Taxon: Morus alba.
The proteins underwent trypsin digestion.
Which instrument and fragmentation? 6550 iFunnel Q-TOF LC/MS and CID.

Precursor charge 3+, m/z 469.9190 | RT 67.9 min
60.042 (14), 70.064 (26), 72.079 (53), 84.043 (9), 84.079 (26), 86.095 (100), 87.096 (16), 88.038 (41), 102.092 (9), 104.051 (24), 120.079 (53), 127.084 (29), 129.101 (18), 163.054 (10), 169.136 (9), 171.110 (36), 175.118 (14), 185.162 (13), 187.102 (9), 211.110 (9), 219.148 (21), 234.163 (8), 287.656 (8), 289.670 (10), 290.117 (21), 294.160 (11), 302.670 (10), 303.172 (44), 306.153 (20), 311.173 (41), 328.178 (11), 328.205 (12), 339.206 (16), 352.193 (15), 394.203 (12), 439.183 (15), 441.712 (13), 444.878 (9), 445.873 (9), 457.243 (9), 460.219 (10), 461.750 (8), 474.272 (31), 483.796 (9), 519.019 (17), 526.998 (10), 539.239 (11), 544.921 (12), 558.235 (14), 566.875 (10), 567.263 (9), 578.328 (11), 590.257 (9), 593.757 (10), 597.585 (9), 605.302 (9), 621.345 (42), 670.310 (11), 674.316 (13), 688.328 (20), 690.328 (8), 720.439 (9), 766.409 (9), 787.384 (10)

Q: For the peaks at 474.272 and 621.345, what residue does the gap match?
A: That is a gap of 147.073, so it matches phenylalanine (F) (residue mass 147.068).

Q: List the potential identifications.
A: IGSAMLDVFK(carb)QR (90%)

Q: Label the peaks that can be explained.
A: 86.095: imm(L/I); 72.079: imm(V); 120.079: imm(F); 303.172: y2; 621.345: y4; 311.173: y4^2; 88.038: imm(D); 171.110: b2; 474.272: y3; 104.051: imm(M); 688.328: b7; 87.096: imm(L/I) 13C; 352.193: y5-NH3^2; 175.118: y1; 670.310: b7-H2O; 460.219: b5; 787.384: b8; 84.043: imm(Q-NH3); 457.243: y3-NH3